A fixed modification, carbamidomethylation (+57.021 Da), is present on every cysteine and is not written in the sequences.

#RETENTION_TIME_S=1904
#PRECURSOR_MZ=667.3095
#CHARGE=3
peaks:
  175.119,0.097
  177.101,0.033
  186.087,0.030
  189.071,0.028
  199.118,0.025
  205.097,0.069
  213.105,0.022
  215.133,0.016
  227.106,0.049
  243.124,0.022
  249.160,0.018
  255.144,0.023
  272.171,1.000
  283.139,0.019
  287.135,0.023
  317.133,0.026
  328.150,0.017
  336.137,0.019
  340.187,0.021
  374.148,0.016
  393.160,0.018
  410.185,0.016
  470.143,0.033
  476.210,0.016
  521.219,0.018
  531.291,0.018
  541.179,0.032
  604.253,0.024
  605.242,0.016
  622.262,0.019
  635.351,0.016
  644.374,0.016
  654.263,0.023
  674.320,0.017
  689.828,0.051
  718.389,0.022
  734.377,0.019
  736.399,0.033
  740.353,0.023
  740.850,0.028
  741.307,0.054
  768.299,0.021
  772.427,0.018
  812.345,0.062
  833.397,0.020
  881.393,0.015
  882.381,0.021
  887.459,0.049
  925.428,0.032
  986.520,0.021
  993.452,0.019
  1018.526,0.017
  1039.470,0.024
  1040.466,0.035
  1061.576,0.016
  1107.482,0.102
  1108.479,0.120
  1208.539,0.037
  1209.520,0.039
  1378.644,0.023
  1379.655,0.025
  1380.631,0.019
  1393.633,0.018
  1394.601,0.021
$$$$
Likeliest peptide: FGMGQTPEINLAGHCDPR (0.99)
Elemental formula: C84H130N26O27S2
Calculated monoisotopic mass: 1998.9040 Da
Explained intensity: 64%
Bond coverage: 11 of 17
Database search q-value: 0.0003
Measured neutral mass: 1998.907 Da
Peak identities:
m/z 175.119: y1
m/z 272.171: y2
m/z 741.307: y6
m/z 812.345: y7
m/z 925.428: y8
m/z 1039.470: y9
m/z 1378.644: y12
m/z 689.828: y12^2
m/z 740.353: y13^2
m/z 205.097: b2
m/z 336.137: b3
m/z 393.160: b4
m/z 521.219: b5
m/z 622.262: b6
m/z 255.144: y2-NH3
m/z 604.253: b6-H2O
m/z 605.242: b6-NH3
m/z 177.101: a2
m/z 186.087: internal-GQ
m/z 189.071: internal-GM
m/z 287.135: internal-GQT
m/z 328.150: internal-TPE
m/z 340.187: internal-PEI
m/z 374.148: internal-GMGQ
m/z 470.143: internal-GHCD
m/z 740.850: y13^2 M+1
m/z 1379.655: y12 M+1

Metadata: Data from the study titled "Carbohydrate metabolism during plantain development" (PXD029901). Source organism: Musa AAB Group. The sample: material: fruit pulp; extract: phenol extraction, ammonium acetate precipitation, tryptic digest. Enzyme used for proteolysis: trypsin. Mass spectrometer used: Q Exactive.